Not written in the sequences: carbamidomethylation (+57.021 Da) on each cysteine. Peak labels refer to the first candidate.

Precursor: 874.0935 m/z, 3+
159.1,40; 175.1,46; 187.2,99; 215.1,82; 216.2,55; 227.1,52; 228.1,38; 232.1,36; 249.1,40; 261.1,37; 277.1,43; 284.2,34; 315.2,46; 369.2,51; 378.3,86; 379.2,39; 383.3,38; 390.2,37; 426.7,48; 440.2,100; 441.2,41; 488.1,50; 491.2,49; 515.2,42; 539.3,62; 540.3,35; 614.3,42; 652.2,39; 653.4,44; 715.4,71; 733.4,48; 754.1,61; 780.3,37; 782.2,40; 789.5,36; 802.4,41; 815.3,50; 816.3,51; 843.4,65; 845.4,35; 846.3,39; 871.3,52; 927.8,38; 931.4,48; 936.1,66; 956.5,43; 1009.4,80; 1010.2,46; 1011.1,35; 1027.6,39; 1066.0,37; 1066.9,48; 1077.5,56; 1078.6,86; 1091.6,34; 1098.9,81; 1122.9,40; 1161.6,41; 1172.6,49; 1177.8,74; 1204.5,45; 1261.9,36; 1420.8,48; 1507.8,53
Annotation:
m/z 175.1: y1
m/z 232.1: y2
m/z 369.2: y3
m/z 440.2: y4
m/z 539.3: y5
m/z 652.2: y6
m/z 815.3: y7
m/z 1077.5: y9
m/z 653.4: y11^2+
m/z 754.1: y14^2+
m/z 789.5: y15^2+
m/z 871.3: y16^2+
m/z 1009.4: y18^2+
m/z 215.1: b2
m/z 378.3: b3
m/z 491.2: b4
m/z 846.3: b15^2+
m/z 187.2: a2
m/z 441.2: y4 iso1
Top hit: TLYLIM(ox)EYASGGEVFDYLVAHGR
Match probability: 0.99
Also possible: none
Formula: C120H178N28O36S | Mass error: -3.5 ppm | Matched intensity: 35% | Backbone bonds with an ion: 17 of 22 | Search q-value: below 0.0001 | Source protein: MAP/microtubule affinity-regulating kinase 3 (MARK3, P27448) | Protein's organism: Homo sapiens | Measured neutral mass: 2619.259 Da | Order taken from the database: T1-L2, M6-E7, S10-G12, E13-V14

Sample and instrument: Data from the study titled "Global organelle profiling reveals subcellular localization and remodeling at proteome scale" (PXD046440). The study's record names Homo sapiens and Human coronavirus OC43. Conditions of this sample: strain: HEK293; material: cells. Cleaved with trypsin. Acquired on Orbitrap Fusion Lumos with HCD. Fragment m/z values are accurate only to about 0.5.